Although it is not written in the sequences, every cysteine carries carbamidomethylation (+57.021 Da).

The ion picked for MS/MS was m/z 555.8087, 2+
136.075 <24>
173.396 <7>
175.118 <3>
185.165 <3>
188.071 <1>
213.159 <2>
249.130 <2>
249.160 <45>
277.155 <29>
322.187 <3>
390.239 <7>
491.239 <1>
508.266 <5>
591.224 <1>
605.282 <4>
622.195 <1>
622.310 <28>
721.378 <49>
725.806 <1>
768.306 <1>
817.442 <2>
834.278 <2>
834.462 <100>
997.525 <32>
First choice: IYLVNWFR
Probability: 99%
Modified residues: none
Molecular formula: C56H79N13O11
Mass error: +0.6 ppm
Bond coverage: 7 of 7
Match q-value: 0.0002
Taxon: Ferrimicrobium acidiphilum
Order not shown by the fragments: none
Ions assigned:
136.075,imm(Y)
175.118,y1+
185.165,int(LV-CO)
213.159,int(LV)
249.160,a2+
277.155,b2+
322.187,y2+
390.239,b3+
491.239,y3-NH3+
508.266,y3+
605.282,y4-NH3+
622.310,y4+
721.378,y5+
817.442,y6-NH3+
834.462,y6+
997.525,y7+

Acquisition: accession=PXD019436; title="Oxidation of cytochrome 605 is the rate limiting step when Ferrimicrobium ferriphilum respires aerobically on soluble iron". In terms of species, the sample is from Ferrimicrobium acidiphilum DSM 19497. Recorded for this sample: run type: fraction series; strain: DSM 19497; material: cells; fraction: basic reverse phase fraction 07. The peptides come from proteins digested with trypsin. Acquisition details: instrument Orbitrap Fusion, fragmentation HCD.